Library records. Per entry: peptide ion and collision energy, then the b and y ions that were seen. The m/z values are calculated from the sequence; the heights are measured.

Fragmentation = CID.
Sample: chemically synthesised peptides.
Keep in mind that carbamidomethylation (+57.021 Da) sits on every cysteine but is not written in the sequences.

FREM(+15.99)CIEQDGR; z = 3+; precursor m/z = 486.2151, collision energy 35
174.087 (0.3) y_3^2+
175.119 (11.1) y_1
217.113 (1.0) b_3^2+
232.140 (8.9) y_2
238.117 (6.2) y_4^2+
290.631 (0.9) b_4^2+
302.638 (9.6) y_5^2+
304.177 (4.0) b_2
347.167 (31.3) y_3
359.180 (11.4) y_6^2+
370.646 (22.0) b_5^2+
427.188 (100.0) b_6^2+
433.219 (12.8) b_3
439.195 (21.5) y_7^2+
475.226 (81.0) y_4
491.710 (4.2) b_7^2+
555.739 (37.6) b_8^2+
580.255 (9.7) b_4
604.269 (96.1) y_5
613.252 (10.3) b_9^2+
641.763 (8.3) b_10^2+
717.353 (39.6) y_6
740.285 (14.0) b_5
853.370 (11.2) b_6
877.383 (0.7) y_7
982.412 (3.2) b_7
1153.461 (0.2) y_9

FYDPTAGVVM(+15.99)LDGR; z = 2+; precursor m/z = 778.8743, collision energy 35
232.140 (7.2) y_2
311.139 (10.8) b_2
347.167 (5.6) y_3
403.215 (0.2) y_7^2+
426.166 (41.6) b_3
431.726 (0.2) y_8^2+
460.251 (9.6) y_4
467.245 (1.2) y_9^2+
517.769 (1.6) y_10^2+
523.219 (2.5) b_4
566.295 (89.9) y_11^2+
607.287 (28.7) y_5
623.808 (70.6) y_12^2+
624.266 (70.6) b_5
695.304 (56.0) b_6
705.340 (4.7) y_13^2+
706.355 (66.9) y_6
752.325 (12.1) b_7
805.424 (14.3) y_7
851.393 (45.5) b_8
862.445 (92.6) y_8
933.482 (24.7) y_9
950.462 (19.8) b_9
1034.530 (7.8) y_10
1097.497 (7.7) b_10
1131.583 (100.0) y_11
1210.581 (6.6) b_11
1246.610 (37.4) y_12
1325.608 (12.6) b_12
1382.630 (1.9) b_13
1409.673 (0.2) y_13

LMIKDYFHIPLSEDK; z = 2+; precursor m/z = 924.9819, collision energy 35
262.140 (0.7) y_2
358.216 (1.6) b_3
391.182 (1.4) y_3
401.221 (0.1) y_7^2+
456.238 (0.1) b_7^2+
469.751 (0.2) y_8^2+
478.214 (7.3) y_4
486.311 (0.8) b_4
543.285 (2.5) y_9^2+
581.310 (0.2) b_9^2+
591.298 (2.1) y_5
601.338 (7.7) b_5
624.817 (0.4) y_10^2+
682.330 (1.6) y_11^2+
686.378 (0.9) b_11^2+
688.351 (100.0) y_6
729.894 (1.7) b_12^2+
746.378 (10.8) y_12^2+
764.401 (5.7) b_6
794.416 (4.2) b_13^2+
801.435 (15.9) y_7
802.920 (21.2) y_13^2+
851.929 (31.2) b_14^2+
868.440 (2.5) y_14^2+
911.470 (7.8) b_7
938.494 (10.5) y_8
1048.528 (18.7) b_8
1085.563 (12.5) y_9
1161.613 (98.4) b_9
1248.626 (17.2) y_10
1258.665 (1.4) b_10
1363.653 (20.4) y_11
1371.749 (5.7) b_11
1458.781 (3.3) b_12
1491.748 (4.4) y_12
1587.824 (3.7) b_13
1604.832 (1.6) y_13
1702.851 (1.4) b_14
1735.872 (0.1) y_14

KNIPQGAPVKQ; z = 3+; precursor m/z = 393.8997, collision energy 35
147.076 (1.8) y_1
227.145 (1.3) b_4^2+
236.150 (22.6) y_4^2+
243.145 (0.1) b_2
271.668 (4.6) y_5^2+
275.171 (0.6) y_2
291.174 (9.4) b_5^2+
300.179 (2.4) y_6^2+
319.685 (13.2) b_6^2+
355.203 (100.0) b_7^2+
356.229 (10.9) b_3
364.208 (0.9) y_7^2+
374.240 (1.4) y_3
403.730 (0.7) b_8^2+
412.735 (6.2) y_8^2+
453.264 (7.0) b_9^2+
453.282 (7.0) b_4
469.277 (1.5) y_9^2+
471.293 (85.4) y_4
517.311 (6.9) b_10^2+
526.298 (28.3) y_10^2+
542.330 (1.2) y_5
581.341 (3.5) b_5
599.351 (8.5) y_6
638.362 (10.4) b_6
709.399 (6.2) b_7
727.410 (0.1) y_7
806.452 (0.1) b_8
824.462 (0.1) y_8
905.520 (0.2) b_9